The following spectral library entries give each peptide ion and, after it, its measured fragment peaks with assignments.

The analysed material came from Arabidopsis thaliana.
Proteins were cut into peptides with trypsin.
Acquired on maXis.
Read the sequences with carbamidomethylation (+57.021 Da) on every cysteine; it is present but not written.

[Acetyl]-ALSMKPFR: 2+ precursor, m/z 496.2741
216.133 14
220.119 19
227.176 16
229.119 25
238.154 15
249.097 20
255.143 14
258.145 14
298.140 19
300.153 16
303.178 54
314.170 24 b3
322.190 17 y2
333.194 24
338.188 27
340.148 27
342.174 17
343.156 15
350.146 24
351.183 18
353.156 27
359.200 26
369.187 46
370.173 39
371.191 22
383.206 17 y6^2+
385.220 18
387.198 19
389.138 18
390.246 15
400.227 15
402.217 59 y3-NH3
410.236 25
412.200 29
417.227 15
419.239 75 y3
421.226 24
430.241 49
432.221 38
444.216 28
444.240 23
453.206 14
458.268 17
462.226 15
469.253 14
482.248 14
499.271 20
499.304 16
513.284 15
516.309 14
517.274 63
530.304 24 y4-NH3
545.305 31
547.335 50 y4
591.297 14
616.343 29
662.412 17
669.361 17
678.378 54 y5
687.367 44
730.345 18
747.384 14
758.415 55
765.406 100 y6
How sure: confident